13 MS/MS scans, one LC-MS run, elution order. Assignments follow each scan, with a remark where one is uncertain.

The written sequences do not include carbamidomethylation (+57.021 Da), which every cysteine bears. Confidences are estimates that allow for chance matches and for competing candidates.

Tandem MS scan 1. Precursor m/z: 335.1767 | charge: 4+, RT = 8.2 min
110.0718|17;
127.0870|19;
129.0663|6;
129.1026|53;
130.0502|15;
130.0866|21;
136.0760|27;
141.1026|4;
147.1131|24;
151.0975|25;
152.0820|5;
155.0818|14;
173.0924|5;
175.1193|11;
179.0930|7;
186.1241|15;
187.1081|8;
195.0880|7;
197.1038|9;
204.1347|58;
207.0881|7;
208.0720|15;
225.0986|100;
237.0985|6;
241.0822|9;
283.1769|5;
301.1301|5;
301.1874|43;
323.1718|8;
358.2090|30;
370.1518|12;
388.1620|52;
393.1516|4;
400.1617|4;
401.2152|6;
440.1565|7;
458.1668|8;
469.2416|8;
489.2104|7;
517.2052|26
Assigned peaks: immonium H 110.0718, y(1) 175.1193, y(3) 401.2152, b(9)^2 469.2416
Top candidate: TGTPVSHKEPER
Posterior probability: 60%

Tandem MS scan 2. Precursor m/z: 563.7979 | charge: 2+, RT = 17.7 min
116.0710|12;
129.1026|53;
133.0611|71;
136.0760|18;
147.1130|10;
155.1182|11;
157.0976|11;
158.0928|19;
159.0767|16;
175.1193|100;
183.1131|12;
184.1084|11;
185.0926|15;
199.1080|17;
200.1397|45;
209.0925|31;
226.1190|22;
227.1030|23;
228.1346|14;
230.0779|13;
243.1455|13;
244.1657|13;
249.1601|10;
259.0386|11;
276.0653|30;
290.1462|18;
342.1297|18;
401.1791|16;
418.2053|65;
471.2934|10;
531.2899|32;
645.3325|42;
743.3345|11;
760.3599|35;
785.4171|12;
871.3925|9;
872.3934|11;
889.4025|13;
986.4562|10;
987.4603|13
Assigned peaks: y(1)-H2O 129.1026, y(1) 147.1130, a(2) 200.1397, b(2) 228.1346, y(2) 244.1657, y(8) 785.4171
Top candidate: NINPSTANAPK
Posterior probability: 90%
Likely also present: DCNKPSPEDNIQDR (3+), giving y(1) 175.1193, b(2) 276.0653, y(2) 290.1462, y(3) 418.2053, y(4) 531.2899, y(5) 645.3325, y(6) 760.3599, y(7) 889.4025, y(8) 986.4562

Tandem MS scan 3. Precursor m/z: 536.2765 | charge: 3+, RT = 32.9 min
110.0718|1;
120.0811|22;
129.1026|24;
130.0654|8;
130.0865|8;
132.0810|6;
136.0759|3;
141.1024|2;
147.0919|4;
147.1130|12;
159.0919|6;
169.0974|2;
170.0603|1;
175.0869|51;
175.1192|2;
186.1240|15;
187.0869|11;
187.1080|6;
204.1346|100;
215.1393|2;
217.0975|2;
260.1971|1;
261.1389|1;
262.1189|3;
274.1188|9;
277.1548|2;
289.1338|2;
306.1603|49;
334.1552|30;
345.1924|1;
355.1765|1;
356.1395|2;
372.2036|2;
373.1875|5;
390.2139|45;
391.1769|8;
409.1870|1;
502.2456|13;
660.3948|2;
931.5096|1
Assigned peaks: y(1)-H2O 129.1026, y(1)-NH3 130.0865, immonium Y 136.0759, y(1) 147.1130, a(2) 215.1393
Top candidate: IETQDTGRPLEGYK
Posterior probability: 60%
Also possible: WLDFGEVATQEALK (confidence 10%)
More than one sequence is compatible with the scan.

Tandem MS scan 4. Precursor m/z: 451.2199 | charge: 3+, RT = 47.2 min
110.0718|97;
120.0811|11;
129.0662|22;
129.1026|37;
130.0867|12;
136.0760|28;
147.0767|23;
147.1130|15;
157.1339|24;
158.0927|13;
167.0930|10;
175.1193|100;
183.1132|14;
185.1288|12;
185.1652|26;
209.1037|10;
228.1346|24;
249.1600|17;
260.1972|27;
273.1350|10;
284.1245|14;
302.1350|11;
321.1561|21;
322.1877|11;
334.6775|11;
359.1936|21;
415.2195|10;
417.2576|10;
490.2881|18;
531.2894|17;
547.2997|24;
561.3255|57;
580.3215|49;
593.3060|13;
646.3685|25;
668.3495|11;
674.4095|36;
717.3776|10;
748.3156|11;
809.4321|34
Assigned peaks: immonium H 110.0718, immonium Y 136.0760, a(2) 147.0767, y(1)-NH3 158.0927, y(1) 175.1193, y(4) 547.2997, y(5) 646.3685, y(6) 809.4321
Top candidate: SSSSGHYVSWVR
Posterior probability: 90%

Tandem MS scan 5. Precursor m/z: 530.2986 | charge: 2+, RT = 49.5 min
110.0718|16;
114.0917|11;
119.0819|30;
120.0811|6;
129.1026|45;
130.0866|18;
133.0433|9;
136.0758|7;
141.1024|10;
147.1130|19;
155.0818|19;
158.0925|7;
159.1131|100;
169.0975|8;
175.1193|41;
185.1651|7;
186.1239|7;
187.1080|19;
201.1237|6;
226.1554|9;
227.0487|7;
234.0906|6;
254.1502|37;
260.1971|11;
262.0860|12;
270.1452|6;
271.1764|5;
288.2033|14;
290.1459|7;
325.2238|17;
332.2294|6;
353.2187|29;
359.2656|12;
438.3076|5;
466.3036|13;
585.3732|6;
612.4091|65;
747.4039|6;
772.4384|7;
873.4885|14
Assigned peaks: y(1)-H2O 129.1026, y(1)-NH3 130.0866, immonium C(cam) 133.0433, y(1) 147.1130, internal-PG 155.0818, a(2) 159.1131, b(2)-H2O 169.0975, b(2) 187.1080, internal-VT 201.1237, internal-TC-CO 234.0906, internal-PGV 254.1502, y(2) 260.1971, internal-TC 262.0860, b(3)-H2O 270.1452, internal-PGVV 353.2187, y(3) 359.2656, internal-PGVVL 466.3036, y(6) 612.4091, y(7) 772.4384, y(8) 873.4885
Top candidate: SVTCPGVVLK
Posterior probability: 99%

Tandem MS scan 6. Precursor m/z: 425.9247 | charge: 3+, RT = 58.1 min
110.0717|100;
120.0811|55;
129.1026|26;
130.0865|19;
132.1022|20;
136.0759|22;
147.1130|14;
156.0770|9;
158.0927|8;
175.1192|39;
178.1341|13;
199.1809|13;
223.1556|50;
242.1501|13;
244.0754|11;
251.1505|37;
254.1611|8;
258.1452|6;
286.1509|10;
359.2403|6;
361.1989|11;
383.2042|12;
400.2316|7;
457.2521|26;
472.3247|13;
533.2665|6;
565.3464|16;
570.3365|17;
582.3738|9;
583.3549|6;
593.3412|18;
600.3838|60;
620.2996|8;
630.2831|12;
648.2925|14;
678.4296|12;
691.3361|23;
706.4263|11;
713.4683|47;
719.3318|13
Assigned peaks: y(1)-NH3 158.0927, y(1) 175.1192, b(2) 286.1509, b(3) 383.2042, y(3) 400.2316, y(4) 457.2521, y(10)-NH3^2 565.3464, y(5) 570.3365, b(5) 593.3412, a(6) 678.4296, b(6) 706.4263
Top candidate: ERPPLILGPQR
Posterior probability: 99%

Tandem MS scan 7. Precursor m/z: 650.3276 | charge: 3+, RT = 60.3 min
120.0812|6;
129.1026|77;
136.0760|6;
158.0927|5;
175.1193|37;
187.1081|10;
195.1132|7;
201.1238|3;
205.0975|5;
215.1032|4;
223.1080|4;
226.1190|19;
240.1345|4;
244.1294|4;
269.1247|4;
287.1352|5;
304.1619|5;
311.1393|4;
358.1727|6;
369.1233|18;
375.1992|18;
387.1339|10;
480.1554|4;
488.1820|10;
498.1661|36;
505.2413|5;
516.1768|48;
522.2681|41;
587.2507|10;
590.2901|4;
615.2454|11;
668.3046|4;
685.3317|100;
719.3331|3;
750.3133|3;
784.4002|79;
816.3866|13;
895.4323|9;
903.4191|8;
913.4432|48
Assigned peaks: immonium F 120.0812, y(1)-NH3 158.0927, y(1) 175.1193, a(2) 187.1081, b(2) 215.1032, y(5)-NH3^2 287.1352, y(5) 590.2901, y(6) 719.3331, y(7) 816.3866, y(8) 903.4191
Top candidate: DVAKEFDKLSPEESQAR
Posterior probability: 90%

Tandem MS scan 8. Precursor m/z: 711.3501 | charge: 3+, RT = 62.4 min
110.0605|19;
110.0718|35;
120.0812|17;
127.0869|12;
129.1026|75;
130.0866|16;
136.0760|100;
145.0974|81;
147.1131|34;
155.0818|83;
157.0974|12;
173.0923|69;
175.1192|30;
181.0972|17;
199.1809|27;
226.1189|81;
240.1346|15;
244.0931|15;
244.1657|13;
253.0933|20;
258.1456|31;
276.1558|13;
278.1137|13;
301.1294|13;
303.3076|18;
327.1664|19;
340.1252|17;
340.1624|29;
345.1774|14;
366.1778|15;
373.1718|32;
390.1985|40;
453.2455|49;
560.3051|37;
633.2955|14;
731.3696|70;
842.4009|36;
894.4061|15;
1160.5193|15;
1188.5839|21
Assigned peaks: immonium H 110.0718, y(1)-H2O 129.1026, y(1)-NH3 130.0866, immonium Y 136.0760, a(2) 145.0974, y(1) 147.1131, b(2)-H2O 155.0818, b(2) 173.0923, b(3)-H2O 226.1189, internal-NE 244.0931, internal-DH 253.0933, y(2)-H2O 258.1456, y(2) 276.1558, internal-HY 301.1294, b(4)-H2O 327.1664, b(4) 345.1774, internal-LDH 366.1778, y(3)-NH3 373.1718, y(3) 390.1985, y(5) 560.3051, y(7) 731.3696, y(8)-NH3 842.4009, b(11) 1160.5193, y(11) 1188.5839
Top candidate: ATATALDHYSELQGNGLNEK
Posterior probability: 90%

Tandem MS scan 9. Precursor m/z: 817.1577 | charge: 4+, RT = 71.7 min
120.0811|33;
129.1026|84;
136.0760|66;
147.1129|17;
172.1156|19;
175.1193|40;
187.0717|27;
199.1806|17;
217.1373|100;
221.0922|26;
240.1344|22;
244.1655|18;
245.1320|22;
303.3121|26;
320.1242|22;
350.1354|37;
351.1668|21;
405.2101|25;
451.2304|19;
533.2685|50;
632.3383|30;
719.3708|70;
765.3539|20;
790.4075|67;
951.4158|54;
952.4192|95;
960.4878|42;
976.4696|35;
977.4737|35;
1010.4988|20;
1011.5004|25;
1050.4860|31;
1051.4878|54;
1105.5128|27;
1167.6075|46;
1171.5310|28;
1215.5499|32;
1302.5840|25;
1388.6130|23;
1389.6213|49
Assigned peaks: y(1) 175.1193, y(3) 405.2101, y(4) 533.2685, y(5) 632.3383, y(6) 719.3708, y(7) 790.4075, y(9) 976.4696, y(9) M+1 977.4737, y(10) 1105.5128
Top candidate: SDSLRPALNSPVERPSPDLEEGEASVQTER
Posterior probability: 90%
Likely also present: MISSYVGENAEFER (2+), giving b(2) 245.1320, y(3) 451.2304, y(6) 765.3539, y(8) 951.4158, y(9) 1050.4860

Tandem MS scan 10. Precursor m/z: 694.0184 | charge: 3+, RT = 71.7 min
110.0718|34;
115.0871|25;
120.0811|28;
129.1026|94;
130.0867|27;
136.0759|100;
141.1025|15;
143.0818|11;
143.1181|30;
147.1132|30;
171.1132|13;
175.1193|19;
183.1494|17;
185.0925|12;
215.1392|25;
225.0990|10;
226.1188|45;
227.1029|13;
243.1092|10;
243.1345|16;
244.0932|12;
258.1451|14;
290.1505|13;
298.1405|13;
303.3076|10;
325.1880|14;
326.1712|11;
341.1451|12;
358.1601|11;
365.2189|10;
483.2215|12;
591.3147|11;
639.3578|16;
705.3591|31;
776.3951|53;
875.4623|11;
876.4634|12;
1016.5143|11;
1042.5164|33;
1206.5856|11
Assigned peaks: immonium F 120.0811, y(1)-H2O 129.1026, y(1)-NH3 130.0867, immonium Y 136.0759, y(1) 147.1132, internal-PEA 298.1405, internal-GGPE 341.1451, y(3) 365.2189, y(5) 591.3147, y(7) 705.3591, y(8) 776.3951, y(9) 875.4623, b(10) 1042.5164
Top candidate: KLDQIESGGNYVAGGPEAFK
Posterior probability: 90%

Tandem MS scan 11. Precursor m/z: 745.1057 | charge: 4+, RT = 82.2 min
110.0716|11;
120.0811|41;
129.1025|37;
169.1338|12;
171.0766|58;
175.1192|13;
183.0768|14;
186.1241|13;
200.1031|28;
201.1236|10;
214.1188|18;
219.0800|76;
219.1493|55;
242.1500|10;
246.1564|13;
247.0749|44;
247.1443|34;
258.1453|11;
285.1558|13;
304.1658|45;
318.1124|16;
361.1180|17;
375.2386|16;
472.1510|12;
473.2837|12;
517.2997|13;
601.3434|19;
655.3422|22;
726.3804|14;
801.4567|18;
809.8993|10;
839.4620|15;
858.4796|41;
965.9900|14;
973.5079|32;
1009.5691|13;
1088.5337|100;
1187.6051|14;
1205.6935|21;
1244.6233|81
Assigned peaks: y(1)-H2O 129.1025, a(2) 219.0800, b(2) 247.0749, y(2)-H2O 258.1453, b(3) 318.1124, y(4) 517.2997, y(13)^2 809.8993, y(16)^2 965.9900
Top candidate: DMAQMNDLQAQIEESNKEKQELQEK
Posterior probability: 60%

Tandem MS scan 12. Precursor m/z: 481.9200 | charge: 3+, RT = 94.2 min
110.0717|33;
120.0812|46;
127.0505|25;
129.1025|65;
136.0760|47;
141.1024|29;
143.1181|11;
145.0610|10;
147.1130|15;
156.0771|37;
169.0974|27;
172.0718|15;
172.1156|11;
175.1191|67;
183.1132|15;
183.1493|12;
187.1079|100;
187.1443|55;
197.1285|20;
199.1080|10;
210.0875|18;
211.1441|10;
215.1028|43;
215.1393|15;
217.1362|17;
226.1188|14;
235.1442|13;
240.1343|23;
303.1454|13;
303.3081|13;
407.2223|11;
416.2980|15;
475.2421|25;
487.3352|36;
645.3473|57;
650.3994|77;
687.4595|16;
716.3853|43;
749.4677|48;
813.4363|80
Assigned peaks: immonium H 110.0717, immonium Y 136.0760, a(2) 145.0610, y(1) 175.1191, internal-PAG 226.1188, y(7)^2 407.2223, y(3) 475.2421, y(5) 645.3473, y(6) 716.3853, y(7) 813.4363
Top candidate: GDMITLPAGIYHR
Posterior probability: 90%

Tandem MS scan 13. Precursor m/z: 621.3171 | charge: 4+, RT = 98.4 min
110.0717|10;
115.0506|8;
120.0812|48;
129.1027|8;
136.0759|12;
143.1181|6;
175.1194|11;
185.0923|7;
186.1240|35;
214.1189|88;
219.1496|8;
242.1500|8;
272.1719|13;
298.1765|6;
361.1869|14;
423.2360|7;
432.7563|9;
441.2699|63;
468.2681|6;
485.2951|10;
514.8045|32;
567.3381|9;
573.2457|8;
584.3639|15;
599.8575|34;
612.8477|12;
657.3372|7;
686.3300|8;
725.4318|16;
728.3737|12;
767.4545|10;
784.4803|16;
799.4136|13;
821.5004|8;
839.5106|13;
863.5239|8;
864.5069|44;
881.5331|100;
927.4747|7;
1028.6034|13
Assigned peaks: immonium H 110.0717, y(1)-H2O 129.1027, immonium Y 136.0759, b(4) 423.2360, y(4) 573.2457, b(6) 657.3372, y(5) 686.3300, b(7) 728.3737, b(8) 799.4136, b(9) 927.4747
Top candidate: TALHYAAAQGCLQAVQLLCEHK
Posterior probability: 90%

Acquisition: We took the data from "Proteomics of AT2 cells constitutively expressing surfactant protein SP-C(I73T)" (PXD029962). Biological source: Mus musculus. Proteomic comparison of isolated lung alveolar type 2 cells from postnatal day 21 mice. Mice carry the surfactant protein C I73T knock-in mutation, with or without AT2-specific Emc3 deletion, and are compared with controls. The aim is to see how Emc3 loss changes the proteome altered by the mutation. Digestion enzyme: trypsin. Mass spectrometer Q Exactive HF, fragmentation HCD.